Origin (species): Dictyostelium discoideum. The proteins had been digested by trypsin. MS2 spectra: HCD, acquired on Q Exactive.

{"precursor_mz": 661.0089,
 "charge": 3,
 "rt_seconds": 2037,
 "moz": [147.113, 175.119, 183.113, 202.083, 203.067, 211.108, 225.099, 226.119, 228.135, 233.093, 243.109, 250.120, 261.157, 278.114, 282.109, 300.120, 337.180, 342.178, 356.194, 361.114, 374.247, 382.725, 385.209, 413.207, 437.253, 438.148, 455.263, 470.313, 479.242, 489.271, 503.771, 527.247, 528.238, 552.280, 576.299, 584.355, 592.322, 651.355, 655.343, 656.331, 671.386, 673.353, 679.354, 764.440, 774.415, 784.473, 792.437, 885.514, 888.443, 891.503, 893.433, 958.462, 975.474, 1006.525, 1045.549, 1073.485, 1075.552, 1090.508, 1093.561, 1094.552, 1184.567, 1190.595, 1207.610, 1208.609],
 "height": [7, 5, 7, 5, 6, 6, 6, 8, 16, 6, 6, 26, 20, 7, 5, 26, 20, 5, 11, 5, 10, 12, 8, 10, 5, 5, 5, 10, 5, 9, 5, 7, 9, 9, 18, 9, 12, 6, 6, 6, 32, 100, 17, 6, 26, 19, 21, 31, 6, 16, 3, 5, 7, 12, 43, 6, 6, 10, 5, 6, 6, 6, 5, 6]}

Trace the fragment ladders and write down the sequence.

At charge 3+, a precursor m/z of 661.0089 gives a neutral mass of 1980.005 Da.

y series, C-terminal residue first, counted from water plus a proton (19.018):
y1 147.113: +128.095 = K
y2 261.157: +114.044 = N
y4 489.271: +228.114 = possibly D + L/I, or E + V
y5 576.299: +87.028 = S
y6 673.353: +97.054 = P
y8 888.443: +215.090 = possibly N + T, or Q + S
y9 975.474: +87.031 = S
y10 1090.508: +115.034 = D
MH+ - last y ion: 890.50 = an unassigned stretch

b series, read from the N-terminus, starting from a proton (1.007):
b2 228.135: +227.128 = possibly A + R, or L/I + N, or Q + V
b3 356.194: +128.059 = Q
b4 455.263: +99.069 = V
b5 592.322: +137.059 = H
b6 679.354: +87.032 = S
b7 792.437: +113.083 = L/I
b8 891.503: +99.066 = V
b9 1006.525: +115.022 = D
b10 1093.561: +87.036 = S
b11 1207.610: +114.049 = N

b 1207.610 plus y 673.353 differs from the neutral mass plus two protons by 101.06 = T

These singly charged ions give only part of the sequence: {227.128}QVHSLVDSNTPS{228.114}NK. L stands for leucine or isoleucine, which have the same mass.

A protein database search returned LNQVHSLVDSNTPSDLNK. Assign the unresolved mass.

Gap 227.128 -> LN (227.127)
Gap 228.114 -> DL (228.111)
Whole peptide: calculated 1979.991 Da, measured 1980.005.

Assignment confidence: 0.99
Interpreted peaks: [(147.113, "y(1)+"), (202.083, "int. SN"), (203.067, "int. DS"), (211.108, "b(2)-NH3+"), (225.099, "int. HS"), (228.135, "b(2)+"), (243.109, "int. NQ"), (261.157, "y(2)+"), (282.109, "int. PSD-H2O"), (300.120, "int. PSD"), (337.180, "y(6)++"), (342.178, "int. NQV"), (356.194, "b(3)+"), (413.207, "int. PSDL"), (437.253, "b(4)-H2O+"), (455.263, "b(4)+"), (479.242, "y(9)-H2O++"), (489.271, "y(4)+"), (503.771, "b(9)++"), (527.247, "int. PSDLN"), (576.299, "y(5)+"), (592.322, "b(5)+"), (651.355, "a(6)+"), (655.343, "y(6)-H2O+"), (656.331, "y(6)-NH3+"), (673.353, "y(6)+"), (679.354, "b(6)+"), (764.440, "a(7)+"), (792.437, "b(7)+"), (888.443, "y(8)+"), (891.503, "b(8)+"), (975.474, "y(9)+"), (1006.525, "b(9)+"), (1073.485, "y(10)-NH3+"), (1075.552, "b(10)-H2O+"), (1090.508, "y(10)+"), (1093.561, "b(10)+"), (1190.595, "b(11)-NH3+"), (1207.610, "b(11)+"), (1208.609, "b(11)+ M+1")]